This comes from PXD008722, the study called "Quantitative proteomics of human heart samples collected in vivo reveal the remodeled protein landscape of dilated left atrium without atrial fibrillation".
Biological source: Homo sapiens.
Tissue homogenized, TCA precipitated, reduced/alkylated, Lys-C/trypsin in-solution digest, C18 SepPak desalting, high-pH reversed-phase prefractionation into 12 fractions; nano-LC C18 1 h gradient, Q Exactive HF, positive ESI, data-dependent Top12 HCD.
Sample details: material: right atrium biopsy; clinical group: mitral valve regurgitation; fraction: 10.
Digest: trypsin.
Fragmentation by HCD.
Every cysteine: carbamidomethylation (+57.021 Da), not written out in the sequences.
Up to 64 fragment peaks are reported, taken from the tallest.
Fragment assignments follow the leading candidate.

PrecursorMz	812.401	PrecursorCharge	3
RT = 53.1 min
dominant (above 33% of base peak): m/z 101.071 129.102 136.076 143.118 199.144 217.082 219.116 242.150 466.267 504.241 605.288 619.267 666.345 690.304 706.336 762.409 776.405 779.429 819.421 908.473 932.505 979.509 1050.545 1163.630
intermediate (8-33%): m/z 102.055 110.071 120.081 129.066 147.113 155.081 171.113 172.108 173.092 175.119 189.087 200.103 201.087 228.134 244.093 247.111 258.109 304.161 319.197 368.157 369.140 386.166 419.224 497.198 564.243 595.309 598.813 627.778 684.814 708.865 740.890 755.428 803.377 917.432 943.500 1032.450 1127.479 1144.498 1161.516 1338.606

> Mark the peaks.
{"y1": 147.11, "y3": 319.20, "y4": 466.27, "y5": 595.31, "y6": 666.35, "y7": 779.43, "y8": 908.47, "y9": 979.51, "y10": 1050.55, "y11": 1163.63, "b2": 200.10, "b4": 386.17, "b10": 1144.50, "y1-H2O": 129.10, "y7-NH3": 762.41, "b4-H2O": 368.16, "b4-NH3": 369.14, "b5-NH3": 497.20, "b10-NH3": 1127.48, "b10-NH3 2+": 564.24, "b11-H2O 2+": 627.78, "b12-NH3 2+": 684.81, "a1": 101.07, "a2": 172.11, "int. AAD": 258.11, "immonium E": 102.06, "immonium F": 120.08}

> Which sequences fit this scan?
QAADQMKNQEQLAAELAEFTAK
Certainty: very high, 99%

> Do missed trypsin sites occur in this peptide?
1, C-terminal to K7.

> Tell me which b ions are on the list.
b2, b4 and b10.